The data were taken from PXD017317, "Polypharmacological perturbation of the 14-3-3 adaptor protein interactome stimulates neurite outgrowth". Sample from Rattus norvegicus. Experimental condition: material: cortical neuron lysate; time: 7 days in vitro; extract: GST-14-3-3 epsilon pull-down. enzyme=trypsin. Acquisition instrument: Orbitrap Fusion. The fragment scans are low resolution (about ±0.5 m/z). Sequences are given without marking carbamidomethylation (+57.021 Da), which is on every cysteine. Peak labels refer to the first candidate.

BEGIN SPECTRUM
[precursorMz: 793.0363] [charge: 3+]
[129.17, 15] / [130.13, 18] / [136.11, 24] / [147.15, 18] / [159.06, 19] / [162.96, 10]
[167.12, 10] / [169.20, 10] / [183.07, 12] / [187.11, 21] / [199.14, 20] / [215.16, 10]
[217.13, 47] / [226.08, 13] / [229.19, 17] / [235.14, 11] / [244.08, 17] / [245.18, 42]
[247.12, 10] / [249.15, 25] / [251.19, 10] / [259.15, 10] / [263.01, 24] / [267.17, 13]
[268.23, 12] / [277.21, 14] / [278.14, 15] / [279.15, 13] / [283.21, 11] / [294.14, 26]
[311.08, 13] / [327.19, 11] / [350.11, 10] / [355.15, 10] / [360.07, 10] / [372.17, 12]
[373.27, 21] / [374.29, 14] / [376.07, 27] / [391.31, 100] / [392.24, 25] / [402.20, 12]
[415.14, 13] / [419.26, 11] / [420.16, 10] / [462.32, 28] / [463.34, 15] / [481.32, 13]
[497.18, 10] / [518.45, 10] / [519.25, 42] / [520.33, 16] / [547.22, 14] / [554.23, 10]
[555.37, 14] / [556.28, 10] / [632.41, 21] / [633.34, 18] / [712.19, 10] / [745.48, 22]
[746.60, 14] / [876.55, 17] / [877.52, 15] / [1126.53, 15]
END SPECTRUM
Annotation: y1 at 147.15, y2 at 294.14, y3 at 391.31, y4 at 462.32, y5 at 519.25, y6 at 632.41, y7 at 745.48, y8 at 876.55, b2 at 229.19, y1-H2O at 129.17, y1-NH3 at 130.13, y2-NH3 at 277.21, y3-H2O or y7++ at 373.27, imm. Y at 136.11, y3 isotope at 392.24, y5 isotope at 520.33
Peptide call: IDMYADGTQDLMM[+15.9949]MIIGAPFK
Probability: 40%
Next best: IDMYADGTQDLM[+15.9949]MMIIGAPFK - 40%; IDM[+15.9949]YADGTQDLMMMIIGAPFK - 15%
The peaks do not settle the modification site.